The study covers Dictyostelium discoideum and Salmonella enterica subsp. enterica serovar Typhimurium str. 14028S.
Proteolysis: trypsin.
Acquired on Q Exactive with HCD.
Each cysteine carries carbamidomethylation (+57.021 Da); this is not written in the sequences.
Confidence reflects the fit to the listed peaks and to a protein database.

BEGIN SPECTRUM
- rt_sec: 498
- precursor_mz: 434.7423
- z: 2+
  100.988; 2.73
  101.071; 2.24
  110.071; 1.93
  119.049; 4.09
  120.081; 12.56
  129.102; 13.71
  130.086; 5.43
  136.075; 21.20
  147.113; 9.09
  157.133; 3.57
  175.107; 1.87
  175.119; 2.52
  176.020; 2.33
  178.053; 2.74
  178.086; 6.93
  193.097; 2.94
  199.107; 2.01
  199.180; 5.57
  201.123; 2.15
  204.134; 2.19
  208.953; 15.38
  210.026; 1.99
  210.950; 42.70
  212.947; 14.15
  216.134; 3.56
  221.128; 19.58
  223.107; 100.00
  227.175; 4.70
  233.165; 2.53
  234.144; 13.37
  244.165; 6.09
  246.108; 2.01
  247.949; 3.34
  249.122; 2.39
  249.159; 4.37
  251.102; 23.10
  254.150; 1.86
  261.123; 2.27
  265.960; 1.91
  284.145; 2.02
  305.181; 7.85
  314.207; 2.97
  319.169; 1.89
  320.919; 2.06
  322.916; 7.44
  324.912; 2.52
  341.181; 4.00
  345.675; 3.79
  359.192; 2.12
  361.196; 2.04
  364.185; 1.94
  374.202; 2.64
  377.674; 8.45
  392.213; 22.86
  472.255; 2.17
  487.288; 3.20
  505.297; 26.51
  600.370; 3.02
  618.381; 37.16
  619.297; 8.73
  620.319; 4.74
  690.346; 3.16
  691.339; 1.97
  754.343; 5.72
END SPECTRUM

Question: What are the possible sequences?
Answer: {"SYILSASK": "highly likely"}

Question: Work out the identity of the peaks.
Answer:
129.102 y1-H2O
130.086 y1-NH3
136.075 Imm-Y
147.113 y1
199.180 internal IL-CO
201.123 internal LS
216.134 y2-H2O
223.107 a2
227.175 internal IL
234.144 y2
246.108 internal SAS
251.102 b2
305.181 y3
314.207 internal ILS
359.192 internal LSAS
364.185 b3
374.202 y4-H2O
392.213 y4
487.288 y5-H2O
505.297 y5
600.370 y6-H2O
618.381 y6